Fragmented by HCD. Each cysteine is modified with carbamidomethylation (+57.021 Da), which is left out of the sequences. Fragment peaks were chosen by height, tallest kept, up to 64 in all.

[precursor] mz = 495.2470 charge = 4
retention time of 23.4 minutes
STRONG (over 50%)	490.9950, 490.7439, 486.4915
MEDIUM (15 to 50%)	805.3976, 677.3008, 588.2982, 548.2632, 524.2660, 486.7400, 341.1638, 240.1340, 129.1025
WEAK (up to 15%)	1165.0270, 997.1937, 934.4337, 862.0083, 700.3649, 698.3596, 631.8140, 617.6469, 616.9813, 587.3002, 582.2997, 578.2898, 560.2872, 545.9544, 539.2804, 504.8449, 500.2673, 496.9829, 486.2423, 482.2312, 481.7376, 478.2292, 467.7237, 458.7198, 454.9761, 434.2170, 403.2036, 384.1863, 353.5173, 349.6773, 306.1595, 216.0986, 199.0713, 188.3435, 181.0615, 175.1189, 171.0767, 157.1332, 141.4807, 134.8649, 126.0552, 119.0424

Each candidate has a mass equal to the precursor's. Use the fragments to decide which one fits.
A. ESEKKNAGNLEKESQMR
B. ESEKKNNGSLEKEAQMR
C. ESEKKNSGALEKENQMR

C, namely ESEKKNSGALEKENQMR. Count the b and y ions that match: 5 for A, 5 for B and 14 for C.

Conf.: secure, 99%
Ions assigned:
490.9950 → prec-NH3(4+)
490.7439 → prec-H2O(4+)
548.2632 → y4
588.2982 → y10(2+)
677.3008 → y5
524.2660 → y8(2+)
805.3976 → y6
306.1595 → y2
403.2036 → y6(2+)
434.2170 → y3
631.8140 → y11(2+)
458.7198 → y7-H2O(2+)
175.1189 → y1
934.4337 → y7
467.7237 → y7(2+)
616.9813 → y16(3+)
199.0713 → b2-H2O
587.3002 → b11(2+)
349.6773 → b6-H2O(2+)
578.2898 → b11-H2O(2+)
698.3596 → b6-H2O
216.0986 → SGA internal